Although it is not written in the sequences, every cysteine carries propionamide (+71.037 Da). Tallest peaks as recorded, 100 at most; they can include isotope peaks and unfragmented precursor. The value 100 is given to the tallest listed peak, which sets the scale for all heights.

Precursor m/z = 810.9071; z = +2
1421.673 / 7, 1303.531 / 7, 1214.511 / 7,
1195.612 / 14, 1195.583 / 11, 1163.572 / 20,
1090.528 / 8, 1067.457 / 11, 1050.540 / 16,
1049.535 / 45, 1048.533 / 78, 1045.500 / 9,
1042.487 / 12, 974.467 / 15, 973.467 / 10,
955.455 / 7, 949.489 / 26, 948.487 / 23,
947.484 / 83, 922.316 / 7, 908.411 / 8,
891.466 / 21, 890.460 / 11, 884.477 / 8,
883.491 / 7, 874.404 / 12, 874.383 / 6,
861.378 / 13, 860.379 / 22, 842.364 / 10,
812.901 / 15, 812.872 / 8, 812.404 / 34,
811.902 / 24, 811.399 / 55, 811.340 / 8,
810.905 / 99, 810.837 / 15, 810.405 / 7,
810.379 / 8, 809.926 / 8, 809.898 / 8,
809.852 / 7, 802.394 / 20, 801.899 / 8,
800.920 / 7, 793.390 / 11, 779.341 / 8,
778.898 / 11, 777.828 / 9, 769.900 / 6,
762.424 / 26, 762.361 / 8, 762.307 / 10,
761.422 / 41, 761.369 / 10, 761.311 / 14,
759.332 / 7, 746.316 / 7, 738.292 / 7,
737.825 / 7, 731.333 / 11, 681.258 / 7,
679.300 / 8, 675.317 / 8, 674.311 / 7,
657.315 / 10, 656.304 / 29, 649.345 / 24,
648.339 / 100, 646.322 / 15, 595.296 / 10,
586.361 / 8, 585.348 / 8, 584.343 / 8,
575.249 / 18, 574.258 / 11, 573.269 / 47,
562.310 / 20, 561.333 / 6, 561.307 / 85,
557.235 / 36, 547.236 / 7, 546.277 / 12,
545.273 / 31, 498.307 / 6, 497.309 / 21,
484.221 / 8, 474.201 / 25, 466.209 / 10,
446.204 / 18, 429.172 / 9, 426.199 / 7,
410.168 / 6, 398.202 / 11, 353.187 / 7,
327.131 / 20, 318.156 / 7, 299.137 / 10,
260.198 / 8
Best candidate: VTN(-17.03)GAFTGEISP(+15.99)GMIK
Confidence: toss-up, 55%
Alternatives: VTN(-17.03)GAFTGEISPGM(+15.99)IK (long shot, 15%)
These differ only in where the modification sits.
Interpreted peaks, taking the likeliest candidate:
260.198: y2
561.307: y5
648.339: y6
761.422: y7
890.460: y8
947.484: y9
1048.533: y10
1195.612: y11
761.369: y15^2
426.199: b5
573.269: b6
674.311: b7
731.333: b8
860.379: b9
973.467: b10
656.304: b7-H2O
842.364: b9-H2O
955.455: b10-H2O
1042.487: b11-H2O
398.202: a5
545.273: a6
646.322: a7
801.899: parent-H2O^2
802.394: parent-NH3^2
810.905: parent^2
327.131: internal-TN(-17.03)GA
546.277: a6 iso1
562.310: y5 iso1
649.345: y6 iso1
762.424: y7 iso1
811.399: parent^2 iso1
811.902: parent^2 iso2
812.404: parent^2 iso3
861.378: b9 iso1
948.487: y9 iso1
949.489: y9 iso2
1049.535: y10 iso1
1050.540: y10 iso2

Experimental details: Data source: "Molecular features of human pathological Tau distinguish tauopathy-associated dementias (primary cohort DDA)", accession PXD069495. Organism: Homo sapiens. The digestion used trypsin. Recorded on timsTOF Pro.